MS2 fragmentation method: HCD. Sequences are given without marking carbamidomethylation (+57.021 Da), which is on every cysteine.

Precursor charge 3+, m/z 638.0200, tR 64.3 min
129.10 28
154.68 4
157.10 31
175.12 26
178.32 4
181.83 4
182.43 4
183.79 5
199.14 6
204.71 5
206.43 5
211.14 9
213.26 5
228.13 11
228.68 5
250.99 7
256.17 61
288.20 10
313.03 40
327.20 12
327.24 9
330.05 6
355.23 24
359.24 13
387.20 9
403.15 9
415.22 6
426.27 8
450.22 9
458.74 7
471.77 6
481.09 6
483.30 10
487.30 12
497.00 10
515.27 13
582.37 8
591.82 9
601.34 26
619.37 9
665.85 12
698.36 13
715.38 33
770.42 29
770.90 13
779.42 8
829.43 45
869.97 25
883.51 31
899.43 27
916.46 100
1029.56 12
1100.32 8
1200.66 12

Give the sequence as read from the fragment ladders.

The precursor m/z of 638.0200 at charge 3+ translates to a neutral mass of 1911.038 Da.

y fragments, read from the C-terminus, starting with one water and one proton (19.018):
y1 175.12: +156.10 = R
y2 288.20: +113.08 = L/I
y3 359.24: +71.04 = A
y4 487.30: +128.06 = Q
y5 601.34: +114.04 = N
y6 715.38: +114.04 = N
y7 829.43: +114.05 = N
y8 916.46: +87.03 = S
y9 1029.56: +113.10 = L/I
What is left from the last y ion to MH+: 882.49 = a stretch of undetermined residues

The b-ion series, read from the N-terminus, with a start of 1.007 (one proton):
b ion 157.10: +156.09 = tentatively R, or G + V, order unknown
b ion 256.17: +99.07 = V
b ion 355.23: +99.06 = V
b ion 483.30: +128.07 = Q
b ion 582.37: +99.07 = V
b ion 770.42: +188.05 = tentatively G + M, order unknown
b ion 883.51: +113.09 = L/I

These steps get as far as {156.09}VVQV{188.05}LLSNNNQALR, leaving the gaps open. Leu and Ile weigh the same, so both are written L.

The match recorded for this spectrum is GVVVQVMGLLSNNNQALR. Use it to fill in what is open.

GV weighs 156.090, for the gap of 156.09.
MG weighs 188.062, for the gap of 188.05.
The peptide's calculated mass is 1911.036 Da.

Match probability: 99%
Fragment matches: 916.46 = y_8, 256.17 = b_3, 829.43 = y_7, 715.38 = y_6, 883.51 = b_9, 157.10 = b_2, 770.42 = b_8, 129.10 = a_2, 899.43 = y_8-NH3, 175.12 = y_1, 601.34 = y_5, 869.97 = y_16-NH3 2+, 355.23 = b_4, 515.27 = y_9 2+, 770.90 = y_14-NH3 2+, 698.36 = y_6-NH3, 359.24 = y_3, 665.85 = y_12 2+, 1029.56 = y_9, 487.30 = y_4, 327.20 = VVQ internal, 228.13 = VQ internal, 483.30 = b_5, 288.20 = y_2, 450.22 = y_8-NH3 2+, 327.24 = a_4, 591.82 = y_11-NH3 2+, 426.27 = VVVQ internal, 582.37 = b_6, 779.42 = y_14 2+, 458.74 = y_8 2+, 415.22 = y_7 2+, 199.14 = VV internal